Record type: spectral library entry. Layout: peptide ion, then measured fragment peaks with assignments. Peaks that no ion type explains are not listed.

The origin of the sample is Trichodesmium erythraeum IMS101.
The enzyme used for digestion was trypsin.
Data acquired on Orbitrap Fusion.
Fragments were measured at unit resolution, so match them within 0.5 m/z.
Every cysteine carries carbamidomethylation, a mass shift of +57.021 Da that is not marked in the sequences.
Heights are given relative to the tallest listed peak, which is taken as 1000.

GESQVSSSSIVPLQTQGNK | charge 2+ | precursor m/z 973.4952
187.17: 173 (b2)
318.12: 258 (y3)
384.10: 159 (b4-H2O)
402.04: 202 (b4)
446.22: 161 (y4)
484.22: 131 (b5-NH3)
547.19: 260 (y5)
570.24: 121 (b6-H2O)
658.23: 148 (b7-NH3 or y6-NH3)
675.25: 265 (b7 or y6)
762.09: 152 (b8)
832.28: 153 (b9-NH3)
849.36: 173 (b9)
868.42: 130 (y8-NH3)
885.45: 1000 (y8)
984.52: 310 (y9)
1097.62: 119 (y10)
1167.64: 141 (y11-NH3)
1445.66: 294 (y14)
Conf.: near certain

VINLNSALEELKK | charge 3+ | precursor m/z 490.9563
129.11: 399 (y1-H2O)
147.15: 127 (y1)
185.09: 1000 (a2)
213.11: 143 (b2)
259.12: 130 (y4++)
275.23: 253 (y2)
327.16: 101 (b3)
388.29: 155 (y3)
499.27: 167 (y4-H2O)
516.28: 215 (y9++)
517.30: 296 (y4)
646.28: 336 (y5)
759.42: 433 (y6)
760.44: 238 (y6 13C)
830.50: 327 (y7)
831.45: 119 (y7 13C)
917.48: 489 (y8)
918.51: 145 (y8 13C)
1013.52: 135 (y9-H2O)
1031.56: 591 (y9)
1032.58: 319 (y9 13C)
1144.49: 106 (y10)
Conf.: near certain

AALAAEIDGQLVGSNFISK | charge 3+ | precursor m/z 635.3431
143.11: 152 (b2)
147.09: 180 (y1)
234.14: 244 (y2)
256.11: 161 (b3)
327.15: 338 (b4)
527.25: 329 (b6 or b11++)
575.25: 343 (y11++)
695.39: 149 (y6)
752.32: 1000 (y7)
753.36: 628 (y7 13C)
851.46: 567 (y8)
Conf.: near certain